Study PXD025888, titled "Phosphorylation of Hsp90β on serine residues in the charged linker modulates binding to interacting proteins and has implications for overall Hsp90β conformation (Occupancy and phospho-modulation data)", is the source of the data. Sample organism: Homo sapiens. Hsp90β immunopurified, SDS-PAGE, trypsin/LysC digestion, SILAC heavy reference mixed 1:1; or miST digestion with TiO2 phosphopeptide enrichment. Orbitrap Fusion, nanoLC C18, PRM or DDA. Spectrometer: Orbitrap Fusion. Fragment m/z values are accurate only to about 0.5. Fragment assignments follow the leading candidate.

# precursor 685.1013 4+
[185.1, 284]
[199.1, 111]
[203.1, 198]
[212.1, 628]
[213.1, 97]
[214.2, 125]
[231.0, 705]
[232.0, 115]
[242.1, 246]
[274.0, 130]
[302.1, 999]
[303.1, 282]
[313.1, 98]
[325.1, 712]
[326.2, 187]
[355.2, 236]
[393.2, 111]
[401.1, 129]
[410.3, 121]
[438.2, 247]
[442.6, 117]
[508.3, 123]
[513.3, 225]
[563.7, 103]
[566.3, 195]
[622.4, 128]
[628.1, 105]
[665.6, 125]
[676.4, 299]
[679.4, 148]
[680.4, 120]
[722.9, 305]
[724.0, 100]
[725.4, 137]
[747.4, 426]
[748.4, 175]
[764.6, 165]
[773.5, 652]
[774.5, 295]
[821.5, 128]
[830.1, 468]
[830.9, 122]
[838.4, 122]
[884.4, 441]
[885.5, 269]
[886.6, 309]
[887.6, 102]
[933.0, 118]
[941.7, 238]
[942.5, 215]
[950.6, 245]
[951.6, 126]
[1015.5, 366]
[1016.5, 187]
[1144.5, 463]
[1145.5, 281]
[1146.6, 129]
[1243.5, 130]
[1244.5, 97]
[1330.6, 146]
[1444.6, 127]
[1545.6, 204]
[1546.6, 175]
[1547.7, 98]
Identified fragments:
y1: 185.1
y2: 313.1
y4: 513.3
y5: 676.4
y6: 747.4
y7: 884.4
y8: 1015.5
y8++: 508.3
y9: 1144.5
y10: 1243.5
y10++: 622.4
y11: 1330.6
y12: 1444.6
y12++: 722.9
y13: 1545.6
y13++: 773.5
y14++: 830.1
y15++: 886.6
y16++: 950.6
b2: 231.0
b3: 302.1
b4: 401.1
b7: 725.4
b8: 838.4
a2: 203.1
a3: 274.0
y6 isotope: 748.4
y7 isotope: 885.5
y8 isotope: 1016.5
y9 isotope: 1145.5
y10 isotope: 1244.5
y13 isotope: 1546.6
Match: DDAVPNLIQLITNSVEMHAYTVQR[Label:13C(6)15N(4)]
Confidence in the match: 99%
Calculated mass: 2736.3780 Da
Mass error: -0.7 ppm
Matched intensity: 60%
Bonds covered: 19 of 23
Protein match: AP-1 complex subunit gamma-1 (AP1G1, O43747)
Observed mass: 2736.376 Da